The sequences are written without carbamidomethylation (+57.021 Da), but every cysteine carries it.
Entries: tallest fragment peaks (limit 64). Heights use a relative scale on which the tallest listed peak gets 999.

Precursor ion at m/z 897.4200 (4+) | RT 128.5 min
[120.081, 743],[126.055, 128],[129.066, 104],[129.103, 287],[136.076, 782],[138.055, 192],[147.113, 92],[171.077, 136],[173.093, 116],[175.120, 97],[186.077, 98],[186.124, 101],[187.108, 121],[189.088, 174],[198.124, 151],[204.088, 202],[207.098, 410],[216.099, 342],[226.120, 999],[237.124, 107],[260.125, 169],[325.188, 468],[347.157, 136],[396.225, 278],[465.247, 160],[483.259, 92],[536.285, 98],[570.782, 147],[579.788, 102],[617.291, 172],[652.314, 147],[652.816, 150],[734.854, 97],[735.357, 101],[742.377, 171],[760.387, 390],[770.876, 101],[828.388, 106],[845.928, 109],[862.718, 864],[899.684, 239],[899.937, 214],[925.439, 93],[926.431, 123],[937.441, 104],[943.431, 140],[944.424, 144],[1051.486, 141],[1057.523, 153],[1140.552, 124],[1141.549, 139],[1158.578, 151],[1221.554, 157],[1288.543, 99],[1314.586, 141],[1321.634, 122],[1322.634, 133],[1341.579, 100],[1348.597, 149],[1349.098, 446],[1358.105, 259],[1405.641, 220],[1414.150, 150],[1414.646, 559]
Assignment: TNTDGKPETITYFADETGYHAQGESIPQVASATS
Assignment confidence: 90%
Mass error: +3.5 ppm; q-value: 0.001; Precursor neutral mass: 3585.651 Da; Residues whose order the peaks leave open: T1-N2, T3-K6, P7-I10, A14-I26, P27-A32, T33-S34
Fragment assignments:
m/z 226.120: int(PQ)
m/z 136.076: immonium Y
m/z 120.081: immonium F
m/z 325.188: int(PQV)
m/z 1349.098: b25-NH3++
m/z 207.098: y2
m/z 760.387: y8
m/z 216.099: b2
m/z 396.225: int(PQVA)
m/z 1405.641: b26-NH3++
m/z 189.088: y2-H2O
m/z 617.291: b6
m/z 742.377: y8-H2O
m/z 260.125: y3-H2O
m/z 1057.523: b10
m/z 1158.578: b11
m/z 198.124: int(PQ-CO)
m/z 1414.150: b26++
m/z 652.816: b12-H2O++ M+1
m/z 1348.597: b25-H2O++
m/z 652.314: b12-H2O++
m/z 570.782: b11-H2O++
m/z 1141.549: b11-NH3
m/z 347.157: y4-H2O
m/z 1322.634: b12 M+1
m/z 1140.552: b11-H2O
m/z 926.431: b9-H2O
m/z 1321.634: b12
m/z 173.093: int(AT)
m/z 579.788: b11++
m/z 186.124: int(GK)
m/z 735.357: b13++ M+1
m/z 734.854: b13++
m/z 483.259: int(PQVAS)

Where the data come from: Organism: Bombyx mori. Conditions of this sample: extract: HILIC glycopeptide enrichment, trypsin in-solution digest. Proteins were digested with trypsin. Spectra were recorded on Q Exactive HF using HCD fragmentation.